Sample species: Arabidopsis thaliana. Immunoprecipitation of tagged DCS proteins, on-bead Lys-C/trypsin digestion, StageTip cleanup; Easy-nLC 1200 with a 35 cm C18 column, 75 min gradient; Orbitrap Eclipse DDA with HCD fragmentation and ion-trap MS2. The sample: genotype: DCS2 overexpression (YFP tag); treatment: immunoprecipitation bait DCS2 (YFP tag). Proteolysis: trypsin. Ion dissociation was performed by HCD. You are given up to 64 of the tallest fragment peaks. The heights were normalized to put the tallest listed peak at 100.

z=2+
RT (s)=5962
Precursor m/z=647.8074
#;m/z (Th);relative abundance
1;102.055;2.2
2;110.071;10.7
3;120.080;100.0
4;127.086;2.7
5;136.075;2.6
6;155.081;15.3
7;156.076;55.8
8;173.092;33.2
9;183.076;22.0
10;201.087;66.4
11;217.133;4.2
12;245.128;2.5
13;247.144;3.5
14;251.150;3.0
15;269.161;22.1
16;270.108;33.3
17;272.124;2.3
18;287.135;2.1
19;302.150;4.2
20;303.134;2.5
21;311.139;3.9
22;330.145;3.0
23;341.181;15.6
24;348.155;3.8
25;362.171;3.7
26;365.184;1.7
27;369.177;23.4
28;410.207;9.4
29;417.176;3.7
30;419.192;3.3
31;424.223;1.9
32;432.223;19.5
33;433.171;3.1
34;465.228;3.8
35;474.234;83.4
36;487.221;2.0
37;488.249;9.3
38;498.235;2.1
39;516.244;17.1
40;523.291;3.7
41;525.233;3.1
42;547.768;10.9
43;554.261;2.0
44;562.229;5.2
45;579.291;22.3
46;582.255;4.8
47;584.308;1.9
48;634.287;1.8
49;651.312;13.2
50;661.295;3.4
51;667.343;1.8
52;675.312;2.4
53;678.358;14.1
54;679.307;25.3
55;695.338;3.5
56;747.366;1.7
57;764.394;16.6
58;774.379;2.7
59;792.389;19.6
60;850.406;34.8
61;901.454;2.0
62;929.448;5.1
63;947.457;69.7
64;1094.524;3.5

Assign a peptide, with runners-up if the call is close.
{"EAFPGDVFYLH": 0.99}

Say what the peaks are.
- a1+, 102.055
- imm H, 110.071
- imm F, 120.080
- int. PG-CO, 127.086
- imm Y, 136.075
- int. PG, 155.081
- y1+, 156.076
- a2+, 173.092
- b2-H2O+, 183.076
- b2+, 201.087
- int. FP-CO, 217.133
- int. FP, 245.128
- int. VF, 247.144
- y2-H2O+, 251.150
- y2+, 269.161
- int. PGD, 270.108
- int. GDV, 272.124
- int. FPG, 302.150
- int. FY, 311.139
- b3-H2O+, 330.145
- b3+, 348.155
- int. DVF, 362.171
- int. PGDV, 369.177
- int. VFY, 410.207
- int. FPGD, 417.176
- int. GDVF, 419.192
- int. FYL, 424.223
- y3+, 432.223
- y8-H2O++, 465.228
- y8++, 474.234
- int. PGDVF, 516.244
- int. VFYL, 523.291
- int. DVFY, 525.233
- y9++, 547.768
- y4+, 579.291
- y5+, 678.358
- int. PGDVFY, 679.307
- y7+, 850.406
- y8-H2O+, 929.448
- y8+, 947.457
- y9+, 1094.524

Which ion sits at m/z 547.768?
The signal at m/z 547.768 is annotated y9++: the last 9 residues (FPGDVFYLH), charge 2+.

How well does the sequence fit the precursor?
m/z calculated: 647.8088. Resulting error: -2.1 ppm.